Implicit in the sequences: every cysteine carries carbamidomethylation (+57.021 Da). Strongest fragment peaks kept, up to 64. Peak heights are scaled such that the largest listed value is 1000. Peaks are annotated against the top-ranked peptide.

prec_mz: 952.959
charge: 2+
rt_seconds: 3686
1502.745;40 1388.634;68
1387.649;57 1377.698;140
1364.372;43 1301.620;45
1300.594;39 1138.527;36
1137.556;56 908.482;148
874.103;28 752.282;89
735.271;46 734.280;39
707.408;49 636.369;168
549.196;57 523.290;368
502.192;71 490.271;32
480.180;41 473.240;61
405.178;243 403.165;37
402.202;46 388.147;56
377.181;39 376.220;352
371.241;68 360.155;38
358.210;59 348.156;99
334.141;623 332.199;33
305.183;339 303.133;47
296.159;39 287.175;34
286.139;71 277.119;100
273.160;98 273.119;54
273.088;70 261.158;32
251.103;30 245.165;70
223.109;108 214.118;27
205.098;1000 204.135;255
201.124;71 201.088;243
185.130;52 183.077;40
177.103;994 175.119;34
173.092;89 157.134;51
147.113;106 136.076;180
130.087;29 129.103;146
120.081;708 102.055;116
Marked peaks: y1 +K = 147.113, y2 +G = 204.135, y3 +T = 305.183, y4 +A = 376.220, y5 +F = 523.290, y6 +L = 636.369, y7 +A = 707.408, y9 +SN = 908.482, y11 +ND = 1137.556, y13 +SY = 1387.649, b2 +GF = 205.098, b3 +E = 334.141, b4 +A = 405.178, y1-18 = 129.103, y1-17 = 130.087, y3-18 = 287.175, y4-18 = 358.210, a2 = 177.103, a4 = 377.181, int AL-28 = 157.134, int AT = 173.092, int EA-18 = 183.077, int AL = 185.130, int EA = 201.088, int LS = 201.124, int SY-28 = 223.109, int SY = 251.103, int LF = 261.158, int SNA = 273.119, int FE = 277.119, int ALF = 332.199, int FEA = 348.156, int DSNA = 388.147, Imm-E = 102.055, Imm-F = 120.081, Imm-Y = 136.076
Matches:
#1 GFEALSYNDSNALFATGK (99%)
Chemical formula: C85H125N21O29 | Matched intensity: 82% | Backbone bonds with an ion: 13 of 17 | Measured neutral mass: 1903.903 Da | Stretches of unproven order: G1-F2, S6-Y7, N8-D9, S10-N11

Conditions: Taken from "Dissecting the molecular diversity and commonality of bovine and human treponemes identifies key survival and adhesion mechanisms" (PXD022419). Experimental condition: material: cell pellet. Proteolysis was carried out with trypsin. The peptides were measured on Q Exactive.